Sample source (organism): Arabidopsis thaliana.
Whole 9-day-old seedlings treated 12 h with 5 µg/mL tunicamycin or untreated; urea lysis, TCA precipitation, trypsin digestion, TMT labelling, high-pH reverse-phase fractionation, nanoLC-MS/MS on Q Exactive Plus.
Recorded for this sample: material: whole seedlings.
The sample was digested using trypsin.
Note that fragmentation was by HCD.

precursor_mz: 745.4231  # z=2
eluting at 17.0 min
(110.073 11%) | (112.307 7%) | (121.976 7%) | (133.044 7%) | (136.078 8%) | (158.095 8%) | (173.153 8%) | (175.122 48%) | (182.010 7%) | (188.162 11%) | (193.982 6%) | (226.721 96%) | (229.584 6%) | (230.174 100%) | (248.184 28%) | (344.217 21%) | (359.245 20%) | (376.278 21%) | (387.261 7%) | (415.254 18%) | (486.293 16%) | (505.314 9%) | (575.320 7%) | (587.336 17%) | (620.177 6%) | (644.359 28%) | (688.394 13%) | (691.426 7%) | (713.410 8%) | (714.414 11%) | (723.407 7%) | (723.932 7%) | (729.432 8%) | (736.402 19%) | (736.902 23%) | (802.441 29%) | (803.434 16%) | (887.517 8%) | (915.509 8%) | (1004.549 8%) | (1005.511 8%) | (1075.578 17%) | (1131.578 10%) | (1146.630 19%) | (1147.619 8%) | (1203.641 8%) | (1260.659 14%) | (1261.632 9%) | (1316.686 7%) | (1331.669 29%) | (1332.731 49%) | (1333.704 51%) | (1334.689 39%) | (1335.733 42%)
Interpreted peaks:
175.122  y1 +R
359.245  y3 +AL
575.320  y5 +SE
1004.549  y9
1075.578  y10 +A
1146.630  y11 +A
344.217  b1 +(+229.16)-N
415.254  b2 +A
486.293  b3 +A
587.336  b4 +T
688.394  b5 +T
802.441  b6 +N
915.509  b7 +L
1131.578  b9 +SE
158.095  y1-NH3
387.261  a2
887.517  a7
736.402  prec-H2O++
736.902  prec-NH3++
230.174  cleaved tag
803.434  b6 isotope
1147.619  y11 isotope
Peptide candidates:
1. (+229.16)-NAATTNLSEALR	99%
Theoretical neutral mass: 1488.8099 Da
Intensity explained: 44%
Bonds covered: 9 of 11
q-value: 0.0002
Neutral mass: 1488.832 Da
Stretches of unproven order: S8-E9, A10-L11